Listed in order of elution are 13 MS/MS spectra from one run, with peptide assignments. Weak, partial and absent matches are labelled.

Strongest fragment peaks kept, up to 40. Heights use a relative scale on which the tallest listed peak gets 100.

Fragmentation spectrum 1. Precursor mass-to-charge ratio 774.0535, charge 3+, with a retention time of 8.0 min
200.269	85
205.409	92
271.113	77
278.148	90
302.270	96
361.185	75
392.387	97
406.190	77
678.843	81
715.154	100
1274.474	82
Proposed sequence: unidentified

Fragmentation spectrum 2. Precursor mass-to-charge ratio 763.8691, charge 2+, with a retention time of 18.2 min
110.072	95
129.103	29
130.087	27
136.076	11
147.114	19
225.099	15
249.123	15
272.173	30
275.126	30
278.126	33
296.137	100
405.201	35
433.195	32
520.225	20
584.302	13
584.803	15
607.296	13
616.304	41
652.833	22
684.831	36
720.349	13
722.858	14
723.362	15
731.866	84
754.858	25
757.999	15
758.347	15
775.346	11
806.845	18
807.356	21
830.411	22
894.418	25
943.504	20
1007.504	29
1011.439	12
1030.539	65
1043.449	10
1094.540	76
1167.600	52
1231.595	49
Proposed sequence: SAHHSLSSMM(ox)AVPR [0.50]; else SAHHSLSSM(ox)MAVPR [0.45]
The peaks do not settle the modification site.
Protein: Immunoglobulin heavy constant mu (IGHM, H9GZQ9)
Peak assignments under the best match:
110.072	95	Imm-H
129.103	29	unassigned
130.087	27	unassigned
136.076	11	unassigned
147.114	19	unassigned
225.099	15	internal HS
249.123	15	unassigned
272.173	30	y2
275.126	30	internal HH
278.126	33	b3-H2O
296.137	100	b3
405.201	35	a4
433.195	32	b4
520.225	20	b5
584.302	13	y11-CH4SO^2
584.803	15	y11-CH4SO^2+i
607.296	13	y11-H2O^2
616.304	41	y11^2
652.833	22	y12-CH4SO^2
684.831	36	y12^2
720.349	13	b7
722.858	14	unassigned
723.362	15	unassigned
731.866	84	parent-CH4SO^2
754.858	25	parent-H2O^2
757.999	15	unassigned
758.347	15	unassigned
775.346	11	unassigned
806.845	18	unassigned
807.356	21	unassigned
830.411	22	unassigned
894.418	25	y8
943.504	20	y9-CH4SO
1007.504	29	y9
1011.439	12	unassigned
1030.539	65	y10-CH4SO
1043.449	10	unassigned
1094.540	76	y10
1167.600	52	y11-CH4SO
1231.595	49	y11

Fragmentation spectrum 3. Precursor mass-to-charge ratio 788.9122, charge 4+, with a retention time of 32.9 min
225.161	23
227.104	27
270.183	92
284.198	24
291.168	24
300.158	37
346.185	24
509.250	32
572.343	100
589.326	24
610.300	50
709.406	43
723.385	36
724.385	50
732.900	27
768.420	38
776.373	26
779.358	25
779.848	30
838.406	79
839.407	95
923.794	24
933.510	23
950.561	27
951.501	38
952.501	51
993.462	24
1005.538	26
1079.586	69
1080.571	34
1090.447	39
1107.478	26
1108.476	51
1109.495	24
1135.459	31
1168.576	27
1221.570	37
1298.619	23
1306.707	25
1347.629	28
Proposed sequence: GIVLGPIHENQEDDVAGTNLEQIHPALGSK as its M+1 isotope [0.85]
PTMs: none; Matched intensity: 35%; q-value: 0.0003; Protein: Solute carrier family 3 member 2 (SLC3A2, A0A3Q2HBF9)
Peak assignments:
225.161	23	unassigned
227.104	27	unassigned
270.183	92	b3
284.198	24	unassigned
291.168	24	y3
300.158	37	unassigned
346.185	24	unassigned
509.250	32	unassigned
572.343	100	y6
589.326	24	unassigned
610.300	50	unassigned
709.406	43	y7
723.385	36	unassigned
724.385	50	y14-NH3^2
732.900	27	y14^2
768.420	38	y15^2
776.373	26	unassigned
779.358	25	unassigned
779.848	30	unassigned
838.406	79	unassigned
839.407	95	unassigned
923.794	24	y26^3
933.510	23	y9-NH3
950.561	27	y9
951.501	38	unassigned
952.501	51	unassigned
993.462	24	unassigned
1005.538	26	unassigned
1079.586	69	y10
1080.571	34	unassigned
1090.447	39	unassigned
1107.478	26	unassigned
1108.476	51	unassigned
1109.495	24	unassigned
1135.459	31	unassigned
1168.576	27	unassigned
1221.570	37	unassigned
1298.619	23	unassigned
1306.707	25	y12
1347.629	28	unassigned

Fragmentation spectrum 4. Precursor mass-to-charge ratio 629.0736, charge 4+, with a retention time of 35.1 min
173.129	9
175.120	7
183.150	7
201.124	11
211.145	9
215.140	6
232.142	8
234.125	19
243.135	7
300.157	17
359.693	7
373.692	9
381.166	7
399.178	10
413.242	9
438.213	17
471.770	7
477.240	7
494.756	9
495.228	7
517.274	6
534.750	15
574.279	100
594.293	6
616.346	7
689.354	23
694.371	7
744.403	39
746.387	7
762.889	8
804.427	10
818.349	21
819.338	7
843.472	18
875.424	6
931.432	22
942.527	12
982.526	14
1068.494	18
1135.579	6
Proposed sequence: NFHPLHELFPLVHIEDPGMNR as its M+1 isotope [0.99]
PTMs: none; Matched intensity: 61%; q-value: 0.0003; Protein: Alpha-2-macroglobulin (A2M, F6QAD8)
Peak assignments:
173.129	9	unassigned
175.120	7	y1
183.150	7	internal PL-CO
201.124	11	unassigned
211.145	9	internal PL
215.140	6	internal EL-CO
232.142	8	unassigned
234.125	19	a2
243.135	7	internal EL
300.157	17	unassigned
359.693	7	unassigned
373.692	9	b6^2
381.166	7	b3-H2O
399.178	10	b3
413.242	9	unassigned
438.213	17	b7^2
471.770	7	unassigned
477.240	7	unassigned
494.756	9	b8^2
495.228	7	unassigned
517.274	6	unassigned
534.750	15	y9^2
574.279	100	y5
594.293	6	unassigned
616.346	7	unassigned
689.354	23	y12^2
694.371	7	unassigned
744.403	39	unassigned
746.387	7	unassigned
762.889	8	y13^2
804.427	10	unassigned
818.349	21	y7
819.338	7	unassigned
843.472	18	unassigned
875.424	6	b7
931.432	22	y8
942.527	12	unassigned
982.526	14	unassigned
1068.494	18	y9
1135.579	6	b9

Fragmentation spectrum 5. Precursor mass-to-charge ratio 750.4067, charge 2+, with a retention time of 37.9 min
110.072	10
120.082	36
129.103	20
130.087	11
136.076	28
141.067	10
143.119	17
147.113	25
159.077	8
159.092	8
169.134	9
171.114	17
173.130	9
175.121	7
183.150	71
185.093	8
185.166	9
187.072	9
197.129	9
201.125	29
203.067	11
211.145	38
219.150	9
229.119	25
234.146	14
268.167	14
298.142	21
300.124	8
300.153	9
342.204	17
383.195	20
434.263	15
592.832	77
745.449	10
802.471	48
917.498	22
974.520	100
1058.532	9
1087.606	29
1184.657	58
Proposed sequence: DSIPLGN(deam)GPTLSLSK [0.99]
PTMs: deamidation on N7; Precursor error: +7.3 ppm; Matched intensity: 75%; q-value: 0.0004; Protein: Basal cell adhesion molecule (BCAM, A0A9L0SUV9)
Peak assignments:
110.072	10	unassigned
120.082	36	unassigned
129.103	20	y1-H2O
130.087	11	y1-NH3
136.076	28	unassigned
141.067	10	unassigned
143.119	17	internal LG-CO
147.113	25	y1
159.077	8	unassigned
159.092	8	unassigned
169.134	9	unassigned
171.114	17	internal LG
173.130	9	internal SI-CO
175.121	7	unassigned
183.150	71	internal IP-CO
185.093	8	unassigned
185.166	9	unassigned
187.072	9	unassigned
197.129	9	unassigned
201.125	29	internal SI
203.067	11	b2
211.145	38	internal IP
219.150	9	unassigned
229.119	25	unassigned
234.146	14	y2
268.167	14	internal PLG
298.142	21	b3-H2O
300.124	8	unassigned
300.153	9	unassigned
342.204	17	unassigned
383.195	20	internal PLGN(deam)
434.263	15	y4
592.832	77	y12^2
745.449	10	y7
802.471	48	y8
917.498	22	y9
974.520	100	y10
1058.532	9	unassigned
1087.606	29	y11
1184.657	58	y12

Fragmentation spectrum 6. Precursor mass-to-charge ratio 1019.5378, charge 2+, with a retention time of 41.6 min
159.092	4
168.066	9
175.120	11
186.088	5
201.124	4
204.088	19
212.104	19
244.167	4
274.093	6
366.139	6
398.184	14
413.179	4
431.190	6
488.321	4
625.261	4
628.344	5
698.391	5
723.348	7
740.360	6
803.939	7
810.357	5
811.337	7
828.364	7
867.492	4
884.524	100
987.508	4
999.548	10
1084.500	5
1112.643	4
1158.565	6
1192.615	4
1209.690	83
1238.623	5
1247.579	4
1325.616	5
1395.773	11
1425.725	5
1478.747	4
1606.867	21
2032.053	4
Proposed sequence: NATGSPNWPLDPGLEVTLR as its M+1 isotope [0.99]
PTMs: none; Matched intensity: 78%; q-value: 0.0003; Protein: Peptidyl arginine deiminase 4 (PADI4, A0A5F5PY95)
Peak assignments:
159.092	4	Imm-W
168.066	9	unassigned
175.120	11	y1
186.088	5	b2
201.124	4	internal VT
204.088	19	unassigned
212.104	19	internal PN
244.167	4	unassigned
274.093	6	unassigned
366.139	6	unassigned
398.184	14	internal PNW
413.179	4	b5-H2O
431.190	6	b5
488.321	4	y4
625.261	4	b7-NH3
628.344	5	unassigned
698.391	5	y12^2
723.348	7	internal PNWPLD
740.360	6	unassigned
803.939	7	y14^2
810.357	5	b8-H2O
811.337	7	b8-NH3
828.364	7	b8
867.492	4	y8-NH3
884.524	100	y8
987.508	4	unassigned
999.548	10	y9
1084.500	5	unassigned
1112.643	4	y10
1158.565	6	unassigned
1192.615	4	unassigned
1209.690	83	y11
1238.623	5	unassigned
1247.579	4	unassigned
1325.616	5	unassigned
1395.773	11	y12
1425.725	5	unassigned
1478.747	4	unassigned
1606.867	21	y14
2032.053	4	unassigned

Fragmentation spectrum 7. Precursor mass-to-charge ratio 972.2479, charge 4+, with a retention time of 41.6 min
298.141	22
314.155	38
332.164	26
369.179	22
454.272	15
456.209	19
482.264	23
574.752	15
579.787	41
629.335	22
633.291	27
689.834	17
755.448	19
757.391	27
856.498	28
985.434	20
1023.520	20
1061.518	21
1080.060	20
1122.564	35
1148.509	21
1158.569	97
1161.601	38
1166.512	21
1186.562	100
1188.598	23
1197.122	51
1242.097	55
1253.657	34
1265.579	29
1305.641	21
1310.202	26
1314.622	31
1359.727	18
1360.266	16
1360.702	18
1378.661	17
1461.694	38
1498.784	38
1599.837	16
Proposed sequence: APSAEVEMTSYVLLAYLTAHHTPTSEDLTSATHIVK as its M+2 isotope [0.90]
PTMs: none; Matched intensity: 39%; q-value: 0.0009; Protein: Alpha-2-macroglobulin (A2M, F6RI47)
Peak assignments:
298.141	22	unassigned
314.155	38	unassigned
332.164	26	unassigned
369.179	22	unassigned
454.272	15	unassigned
456.209	19	b5
482.264	23	unassigned
574.752	15	unassigned
579.787	41	unassigned
629.335	22	unassigned
633.291	27	unassigned
689.834	17	unassigned
755.448	19	y7
757.391	27	unassigned
856.498	28	y8
985.434	20	b10-H2O
1023.520	20	y19^2
1061.518	21	unassigned
1080.060	20	y20^2
1122.564	35	unassigned
1148.509	21	b11-H2O
1158.569	97	unassigned
1161.601	38	y21^2
1166.512	21	b11
1186.562	100	unassigned
1188.598	23	y22-NH3^2
1197.122	51	y22^2
1242.097	55	unassigned
1253.657	34	y23^2
1265.579	29	b12
1305.641	21	unassigned
1310.202	26	y24^2
1314.622	31	unassigned
1359.727	18	y25^2
1360.266	16	unassigned
1360.702	18	unassigned
1378.661	17	b13
1461.694	38	unassigned
1498.784	38	y14
1599.837	16	y15

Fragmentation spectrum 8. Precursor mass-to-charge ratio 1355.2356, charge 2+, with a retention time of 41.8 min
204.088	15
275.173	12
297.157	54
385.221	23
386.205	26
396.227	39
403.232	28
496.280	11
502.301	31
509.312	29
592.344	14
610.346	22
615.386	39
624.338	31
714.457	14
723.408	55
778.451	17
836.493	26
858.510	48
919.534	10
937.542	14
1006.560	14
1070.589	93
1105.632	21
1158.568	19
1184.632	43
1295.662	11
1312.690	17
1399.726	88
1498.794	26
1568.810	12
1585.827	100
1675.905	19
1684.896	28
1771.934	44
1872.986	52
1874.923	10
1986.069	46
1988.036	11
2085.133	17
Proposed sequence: VDLPAQVLTSVSVSQNPDGSVLVQQK as its M+1 isotope [0.99]
PTMs: none; Matched intensity: 90%; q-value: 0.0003; Protein: Fc gamma binding protein (FCGBP, A0A3Q2I7S8)
Peak assignments:
204.088	15	unassigned
275.173	12	y2
297.157	54	internal PAQ
385.221	23	y3-H2O
386.205	26	y3-NH3
396.227	39	internal PAQV
403.232	28	y3
496.280	11	b5
502.301	31	y4
509.312	29	internal PAQVL
592.344	14	unassigned
610.346	22	unassigned
615.386	39	y5
624.338	31	b6
714.457	14	y6
723.408	55	b7
778.451	17	unassigned
836.493	26	b8
858.510	48	y8
919.534	10	b9-H2O
937.542	14	b9
1006.560	14	b10-H2O
1070.589	93	y10
1105.632	21	b11-H2O
1158.568	19	unassigned
1184.632	43	y11
1295.662	11	y12-NH3
1312.690	17	y12
1399.726	88	y13
1498.794	26	y14
1568.810	12	y15-NH3
1585.827	100	y15
1675.905	19	unassigned
1684.896	28	y16
1771.934	44	y17
1872.986	52	y18
1874.923	10	unassigned
1986.069	46	y19
1988.036	11	unassigned
2085.133	17	y20

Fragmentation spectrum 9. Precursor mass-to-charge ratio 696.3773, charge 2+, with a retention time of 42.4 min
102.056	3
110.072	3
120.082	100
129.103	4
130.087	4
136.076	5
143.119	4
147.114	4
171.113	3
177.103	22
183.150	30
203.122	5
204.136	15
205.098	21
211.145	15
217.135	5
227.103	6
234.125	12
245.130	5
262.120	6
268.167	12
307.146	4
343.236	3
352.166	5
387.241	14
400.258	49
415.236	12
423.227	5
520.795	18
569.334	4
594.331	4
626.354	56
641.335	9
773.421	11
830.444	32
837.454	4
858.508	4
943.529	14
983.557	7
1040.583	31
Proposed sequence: GFFPLGFPE(cam)PVK [0.30]; else GFFPLGFPEPVK(cam) [0.25]
The peaks do not settle the modification site.
Peak assignments under the best match:
102.056	3	unassigned
110.072	3	unassigned
120.082	100	Imm-F
129.103	4	y1-H2O
130.087	4	y1-NH3
136.076	5	unassigned
143.119	4	internal LG-CO
147.114	4	y1
171.113	3	internal LG
177.103	22	a2
183.150	30	internal PL-CO
203.122	5	unassigned
204.136	15	unassigned
205.098	21	b2
211.145	15	internal PL
217.135	5	internal FP-CO
227.103	6	unassigned
234.125	12	unassigned
245.130	5	internal FP
262.120	6	unassigned
268.167	12	internal PLG
307.146	4	unassigned
343.236	3	y3
352.166	5	b3
387.241	14	unassigned
400.258	49	unassigned
415.236	12	internal FPLG
423.227	5	unassigned
520.795	18	y9^2
569.334	4	unassigned
594.331	4	y10^2
626.354	56	y5
641.335	9	unassigned
773.421	11	y6
830.444	32	y7
837.454	4	unassigned
858.508	4	unassigned
943.529	14	y8
983.557	7	unassigned
1040.583	31	y9

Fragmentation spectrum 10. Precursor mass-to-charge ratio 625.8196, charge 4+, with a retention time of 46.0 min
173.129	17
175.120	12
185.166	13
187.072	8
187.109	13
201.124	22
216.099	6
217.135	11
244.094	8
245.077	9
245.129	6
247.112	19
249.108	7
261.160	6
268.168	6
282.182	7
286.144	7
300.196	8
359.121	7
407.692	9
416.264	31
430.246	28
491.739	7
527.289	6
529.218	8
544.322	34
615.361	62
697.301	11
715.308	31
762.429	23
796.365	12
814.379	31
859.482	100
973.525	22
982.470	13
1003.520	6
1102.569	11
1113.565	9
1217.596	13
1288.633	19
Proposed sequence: VSN(deam)GAGPMVVSLVADENPFAQGALR [0.90]
PTMs: deamidation on N3; Precursor error: +2.6 ppm; Matched intensity: 87%; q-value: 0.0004; Protein: Gelsolin (GSN, Q28372)
Peak assignments:
173.129	17	internal SL-CO
175.120	12	y1
185.166	13	unassigned
187.072	8	internal AD
187.109	13	b2
201.124	22	internal SL
216.099	6	internal EN-CO
217.135	11	internal PF-CO
244.094	8	internal EN
245.077	9	internal DE
245.129	6	internal PF
247.112	19	unassigned
249.108	7	unassigned
261.160	6	unassigned
268.168	6	unassigned
282.182	7	internal VSL-H2O
286.144	7	internal VAD
300.196	8	internal VSL
359.121	7	internal DEN
407.692	9	unassigned
416.264	31	y4
430.246	28	y8^2
491.739	7	unassigned
527.289	6	unassigned
529.218	8	unassigned
544.322	34	y5
615.361	62	y6
697.301	11	b8-H2O
715.308	31	b8
762.429	23	y7
796.365	12	b9-H2O
814.379	31	b9
859.482	100	y8
973.525	22	y9
982.470	13	b11-H2O
1003.520	6	unassigned
1102.569	11	y10
1113.565	9	b12
1217.596	13	y11
1288.633	19	y12

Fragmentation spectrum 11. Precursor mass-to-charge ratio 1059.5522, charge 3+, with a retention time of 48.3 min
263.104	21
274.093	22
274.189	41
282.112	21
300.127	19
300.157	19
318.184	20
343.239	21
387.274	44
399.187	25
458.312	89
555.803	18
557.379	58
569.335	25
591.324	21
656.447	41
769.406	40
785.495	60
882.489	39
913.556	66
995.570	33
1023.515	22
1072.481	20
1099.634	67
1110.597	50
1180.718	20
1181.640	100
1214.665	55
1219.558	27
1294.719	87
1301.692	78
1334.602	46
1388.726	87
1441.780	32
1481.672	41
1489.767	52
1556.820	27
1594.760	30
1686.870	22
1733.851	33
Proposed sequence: NVTFHGILLDALFDETSSDWQEVVALVR as its M+2 isotope [0.99]
PTMs: none; Matched intensity: 77%; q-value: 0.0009; Protein: Fatty acid synthase (FASN, F7DDN1)
Peak assignments:
263.104	21	internal FD
274.093	22	unassigned
274.189	41	y2
282.112	21	unassigned
300.127	19	unassigned
300.157	19	b5^2
318.184	20	unassigned
343.239	21	unassigned
387.274	44	y3
399.187	25	unassigned
458.312	89	y4
555.803	18	b10^2
557.379	58	y5
569.335	25	unassigned
591.324	21	b11^2
656.447	41	y6
769.406	40	b7
785.495	60	y7
882.489	39	b8
913.556	66	y8
995.570	33	b9
1023.515	22	unassigned
1072.481	20	unassigned
1099.634	67	y9
1110.597	50	b10
1180.718	20	unassigned
1181.640	100	b11
1214.665	55	y10
1219.558	27	unassigned
1294.719	87	b12
1301.692	78	y11
1334.602	46	unassigned
1388.726	87	y12
1441.780	32	b13
1481.672	41	unassigned
1489.767	52	y13
1556.820	27	b14
1594.760	30	unassigned
1686.870	22	unassigned
1733.851	33	y15

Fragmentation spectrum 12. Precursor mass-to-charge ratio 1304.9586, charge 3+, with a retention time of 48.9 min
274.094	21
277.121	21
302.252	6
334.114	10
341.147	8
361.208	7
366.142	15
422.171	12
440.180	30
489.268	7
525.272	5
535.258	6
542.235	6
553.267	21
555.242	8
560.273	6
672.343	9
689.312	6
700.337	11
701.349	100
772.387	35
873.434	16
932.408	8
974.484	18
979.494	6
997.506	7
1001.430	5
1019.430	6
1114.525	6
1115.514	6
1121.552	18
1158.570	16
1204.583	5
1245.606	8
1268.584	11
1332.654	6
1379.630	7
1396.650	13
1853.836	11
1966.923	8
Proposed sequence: EFYLFPTVFDENESLLLDDNIQM(ox)FTTAPDQVDK as its M+2 isotope [0.95]
PTMs: oxidation on M23; Matched intensity: 79%; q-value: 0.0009; Protein: Ceruloplasmin (CP, F6PQ46)
Peak assignments:
274.094	21	unassigned
277.121	21	b2
302.252	6	unassigned
334.114	10	unassigned
341.147	8	internal PDQ
361.208	7	y3
366.142	15	unassigned
422.171	12	b3-H2O
440.180	30	b3
489.268	7	y4
525.272	5	a4
535.258	6	b4-H2O
542.235	6	unassigned
553.267	21	b4
555.242	8	internal PDQVD
560.273	6	internal PTVFD
672.343	9	a5
689.312	6	internal PTVFDE
700.337	11	b5
701.349	100	y6
772.387	35	y7
873.434	16	y8
932.408	8	unassigned
974.484	18	y9
979.494	6	b8-H2O
997.506	7	b8
1001.430	5	unassigned
1019.430	6	unassigned
1114.525	6	unassigned
1115.514	6	unassigned
1121.552	18	y10
1158.570	16	unassigned
1204.583	5	y11-CH4SO
1245.606	8	unassigned
1268.584	11	y11
1332.654	6	y12-CH4SO
1379.630	7	y12-NH3
1396.650	13	y12
1853.836	11	y16
1966.923	8	y17

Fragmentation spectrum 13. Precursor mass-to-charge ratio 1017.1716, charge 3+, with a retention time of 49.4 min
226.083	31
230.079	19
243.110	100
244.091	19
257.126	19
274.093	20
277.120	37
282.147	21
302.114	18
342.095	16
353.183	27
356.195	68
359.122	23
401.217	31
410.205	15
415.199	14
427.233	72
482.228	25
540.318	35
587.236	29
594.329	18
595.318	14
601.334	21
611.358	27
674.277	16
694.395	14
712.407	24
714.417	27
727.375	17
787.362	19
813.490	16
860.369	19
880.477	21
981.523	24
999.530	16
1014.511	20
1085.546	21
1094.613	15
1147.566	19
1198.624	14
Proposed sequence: NQLALATWTIQGAANALSGDIWDIDNEF as its M+2 isotope [0.85]
PTMs: none; Matched intensity: 60%; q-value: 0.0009; Protein: Transferrin receptor protein 1 (TFRC, Q2V905)
Peak assignments:
226.083	31	b2-NH3
230.079	19	internal DN
243.110	100	b2
244.091	19	unassigned
257.126	19	internal QGA
274.093	20	unassigned
277.120	37	y2-H2O
282.147	21	unassigned
302.114	18	internal WD
342.095	16	unassigned
353.183	27	unassigned
356.195	68	b3
359.122	23	internal DNE
401.217	31	unassigned
410.205	15	b4-NH3
415.199	14	internal DIW
427.233	72	b4
482.228	25	unassigned
540.318	35	b5
587.236	29	unassigned
594.329	18	b6-NH3
595.318	14	unassigned
601.334	21	unassigned
611.358	27	b6
674.277	16	unassigned
694.395	14	b7-H2O
712.407	24	b7
714.417	27	unassigned
727.375	17	unassigned
787.362	19	unassigned
813.490	16	unassigned
860.369	19	unassigned
880.477	21	b8-H2O
981.523	24	b9-H2O
999.530	16	b9
1014.511	20	unassigned
1085.546	21	unassigned
1094.613	15	b10-H2O
1147.566	19	unassigned
1198.624	14	unassigned

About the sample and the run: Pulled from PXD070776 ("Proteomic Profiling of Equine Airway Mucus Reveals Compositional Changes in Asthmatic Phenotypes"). The sample derives from Equus caballus. The sample: material: airway mucus from bronchoalveolar lavage fluid; extract: Alcian Blue precipitated mucus pellet, FASP tryptic digest. Proteins were proteolysed with trypsin. MS/MS on Q Exactive HF, fragmentation by HCD.